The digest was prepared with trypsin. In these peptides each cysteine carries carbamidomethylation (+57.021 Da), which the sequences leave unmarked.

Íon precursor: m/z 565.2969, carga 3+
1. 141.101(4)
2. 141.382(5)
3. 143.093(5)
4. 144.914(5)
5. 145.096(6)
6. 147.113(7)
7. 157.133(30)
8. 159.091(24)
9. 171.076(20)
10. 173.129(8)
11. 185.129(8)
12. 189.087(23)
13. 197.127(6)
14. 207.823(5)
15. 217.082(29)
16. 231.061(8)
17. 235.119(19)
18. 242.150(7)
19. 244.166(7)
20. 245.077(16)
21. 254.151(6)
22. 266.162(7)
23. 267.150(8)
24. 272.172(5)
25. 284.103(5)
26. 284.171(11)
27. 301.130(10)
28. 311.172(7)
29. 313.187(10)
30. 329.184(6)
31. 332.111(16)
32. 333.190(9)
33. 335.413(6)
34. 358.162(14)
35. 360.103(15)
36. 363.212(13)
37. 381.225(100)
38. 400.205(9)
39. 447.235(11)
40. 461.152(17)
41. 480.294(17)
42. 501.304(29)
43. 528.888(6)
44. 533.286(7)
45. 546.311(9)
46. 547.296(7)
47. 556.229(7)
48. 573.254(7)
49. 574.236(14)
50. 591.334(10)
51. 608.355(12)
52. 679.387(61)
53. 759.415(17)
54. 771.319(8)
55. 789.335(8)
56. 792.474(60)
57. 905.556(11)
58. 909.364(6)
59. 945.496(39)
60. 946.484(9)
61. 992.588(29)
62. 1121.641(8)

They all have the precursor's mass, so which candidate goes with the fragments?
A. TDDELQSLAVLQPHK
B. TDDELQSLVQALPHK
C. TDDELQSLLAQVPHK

Result: C, TDDELQSLLAQVPHK. Matched ions (b and y): 11 for A, 11 for B and 14 for C.

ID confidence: 99%
Ions assigned:
y1: 147.113
internal LA-28: 157.133
internal LA: 185.129
a2: 189.087
internal VP: 197.127
b2: 217.082
internal DD: 231.061
internal PH: 235.119
internal LQ: 242.150
internal DE: 245.077
y2-18: 266.162
y2: 284.171
internal LQS-18: 311.172
internal LAQ: 313.187
internal LQS: 329.184
b3: 332.111
internal DEL: 358.162
internal DDE: 360.103
y3-18: 363.212
y3: 381.225
b4: 461.152
y4: 480.294
b5-18: 556.229
b5: 574.236
y5: 608.355
y6: 679.387
b7-18: 771.319
b7: 789.335
y7: 792.474
y8: 905.556
y9: 992.588